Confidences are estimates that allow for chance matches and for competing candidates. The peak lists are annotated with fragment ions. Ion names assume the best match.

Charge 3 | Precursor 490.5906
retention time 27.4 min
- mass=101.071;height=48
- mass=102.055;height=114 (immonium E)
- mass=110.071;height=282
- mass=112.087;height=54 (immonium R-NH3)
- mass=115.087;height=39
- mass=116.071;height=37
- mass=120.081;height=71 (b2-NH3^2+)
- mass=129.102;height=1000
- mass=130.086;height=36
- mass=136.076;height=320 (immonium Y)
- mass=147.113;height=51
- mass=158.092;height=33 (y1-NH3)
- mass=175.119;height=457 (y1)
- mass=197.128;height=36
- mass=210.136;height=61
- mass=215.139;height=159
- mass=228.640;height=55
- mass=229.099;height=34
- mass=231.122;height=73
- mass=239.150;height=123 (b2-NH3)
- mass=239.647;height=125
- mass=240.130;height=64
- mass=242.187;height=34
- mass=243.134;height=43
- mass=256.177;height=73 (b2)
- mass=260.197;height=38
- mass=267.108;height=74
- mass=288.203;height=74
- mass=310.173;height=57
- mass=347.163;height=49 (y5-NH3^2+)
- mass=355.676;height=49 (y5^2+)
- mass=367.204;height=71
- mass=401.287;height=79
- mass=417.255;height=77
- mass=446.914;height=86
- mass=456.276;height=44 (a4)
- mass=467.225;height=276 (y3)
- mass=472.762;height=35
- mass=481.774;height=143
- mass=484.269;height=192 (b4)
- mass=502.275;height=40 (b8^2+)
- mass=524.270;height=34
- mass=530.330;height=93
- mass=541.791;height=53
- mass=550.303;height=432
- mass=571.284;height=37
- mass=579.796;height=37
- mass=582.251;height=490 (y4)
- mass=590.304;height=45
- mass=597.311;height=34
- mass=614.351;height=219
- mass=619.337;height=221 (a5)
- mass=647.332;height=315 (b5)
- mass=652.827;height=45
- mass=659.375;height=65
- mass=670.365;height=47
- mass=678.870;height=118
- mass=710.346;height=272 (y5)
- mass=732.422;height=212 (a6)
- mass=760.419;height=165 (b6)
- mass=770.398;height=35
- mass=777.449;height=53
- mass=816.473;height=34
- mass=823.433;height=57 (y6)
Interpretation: VRPMYLKDYER
Estimated confidence: very high
Runners-up: none in contention
Monoisotopic mass: 1468.7497 Da
Cleavages seen: 7 of 10
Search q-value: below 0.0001
Neutral mass: 1468.750 Da
Order not shown by the fragments: V1-R2, P3-M4, Y9-E10

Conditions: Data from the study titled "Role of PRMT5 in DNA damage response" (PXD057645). This one is from Homo sapiens. Recorded for this sample: treatment: untreated. The protease used was trypsin. Acquired on Orbitrap Exploris 240 with HCD.